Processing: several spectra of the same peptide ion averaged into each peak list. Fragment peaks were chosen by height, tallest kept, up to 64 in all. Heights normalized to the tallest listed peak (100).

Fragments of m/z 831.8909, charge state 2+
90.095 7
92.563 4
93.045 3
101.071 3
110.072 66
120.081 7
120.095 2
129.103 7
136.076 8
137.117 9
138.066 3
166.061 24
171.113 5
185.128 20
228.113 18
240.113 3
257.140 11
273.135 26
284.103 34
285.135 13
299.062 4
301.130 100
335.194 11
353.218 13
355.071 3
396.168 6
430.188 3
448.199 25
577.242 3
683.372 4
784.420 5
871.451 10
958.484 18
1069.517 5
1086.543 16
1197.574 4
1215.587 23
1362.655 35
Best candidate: YHFEQSSTTTQPAR[Label:13C(6)15N(4)] - 99%
Share of listed intensity explained: 75%; Backbone bonds with an ion: 9 of 13; Protein match: Cytochrome bd-I ubiquinol oxidase subunit 1 (cydA, P0ABJ9); Organism: Escherichia coli; Order not shown by the fragments: Y1-H2, T9-Q11, P12-A13
Assignments: y1+ at 185.128, y3+ at 353.218, y6+ at 683.372, y7+ at 784.420, y8+ at 871.451, y9+ at 958.484, y10+ at 1086.543, y11+ at 1215.587, y12+ at 1362.655, b2+ at 301.130, b3+ at 448.199, b4+ at 577.242, y10-NH3+ at 1069.517, y11-H2O+ at 1197.574, b3-H2O+ at 430.188, a2+ at 273.135, internal HF-CO at 257.140, internal HF at 285.135, imm(Q) at 101.071, imm(H) at 110.072, imm(F) at 120.081, imm(Y) at 136.076

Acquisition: Taxonomy: Escherichia coli. Fragmentation was carried out by HCD.